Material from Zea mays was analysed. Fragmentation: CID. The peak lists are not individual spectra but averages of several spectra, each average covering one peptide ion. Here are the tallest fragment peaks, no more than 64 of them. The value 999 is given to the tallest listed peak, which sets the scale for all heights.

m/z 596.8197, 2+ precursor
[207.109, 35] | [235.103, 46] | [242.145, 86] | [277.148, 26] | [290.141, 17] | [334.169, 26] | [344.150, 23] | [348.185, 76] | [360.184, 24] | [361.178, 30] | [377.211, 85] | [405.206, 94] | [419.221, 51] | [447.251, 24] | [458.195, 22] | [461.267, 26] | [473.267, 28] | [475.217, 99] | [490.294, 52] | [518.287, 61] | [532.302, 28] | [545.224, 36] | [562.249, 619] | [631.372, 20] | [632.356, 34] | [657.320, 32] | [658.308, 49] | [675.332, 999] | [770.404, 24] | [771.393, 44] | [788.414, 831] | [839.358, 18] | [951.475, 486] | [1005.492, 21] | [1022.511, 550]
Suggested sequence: AVAYLLSNADR, probability 99%
Formula: C52H85N15O17
Matched intensity: 96%
Cleavages seen: 8 of 10
Stretches of unproven order: A1-V2, D10-R11
What each peak is:
207.109 → int AY-28
235.103 → int AY
242.145 → b3
277.148 → int YL
290.141 → y2
334.169 → int VAY
344.150 → y3-17
348.185 → int AYL
361.178 → y3
377.211 → a4
405.206 → b4
447.251 → int VAYL
458.195 → y4-17
461.267 → int AYLL
475.217 → y4
490.294 → a5
518.287 → b5
545.224 → y5-17
562.249 → y5
631.372 → b6
657.320 → y6-18
658.308 → y6-17
675.332 → y6
770.404 → y7-18
771.393 → y7-17
788.414 → y7
951.475 → y8
1005.492 → y9-17
1022.511 → y9